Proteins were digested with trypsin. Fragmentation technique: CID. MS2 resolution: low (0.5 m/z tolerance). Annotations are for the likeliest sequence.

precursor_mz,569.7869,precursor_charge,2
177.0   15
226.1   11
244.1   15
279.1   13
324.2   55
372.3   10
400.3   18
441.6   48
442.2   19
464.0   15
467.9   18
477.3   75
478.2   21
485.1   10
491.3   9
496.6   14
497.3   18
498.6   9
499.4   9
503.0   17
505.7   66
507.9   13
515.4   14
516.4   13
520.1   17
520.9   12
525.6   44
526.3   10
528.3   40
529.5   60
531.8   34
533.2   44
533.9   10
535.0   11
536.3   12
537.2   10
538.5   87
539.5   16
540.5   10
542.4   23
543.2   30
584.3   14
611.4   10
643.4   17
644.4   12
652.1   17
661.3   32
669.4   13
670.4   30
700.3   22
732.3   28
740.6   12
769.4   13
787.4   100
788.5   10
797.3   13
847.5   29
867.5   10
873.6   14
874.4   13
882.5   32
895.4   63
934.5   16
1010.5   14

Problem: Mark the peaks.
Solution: 244.1 is y2 | 372.3 is y4 | 528.3 is y5 | 643.4 is y6 | 700.3 is y7 | 787.4 is y8 | 934.5 is y9 | 467.9 is y9^2 | 611.4 is b5 | 895.4 is b8 | 226.1 is y2-18 | 769.4 is y8-18 | 177.0 is a1 | 324.2 is a2 | 788.5 is y8 13C

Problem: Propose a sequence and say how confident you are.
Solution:
  (cam)-FFSGDRGAPK [very likely, 85%]

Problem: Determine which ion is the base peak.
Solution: The identity of the m/z 787.4 peak is y8: the last 8 residues (SGDRGAPK), charge 1+.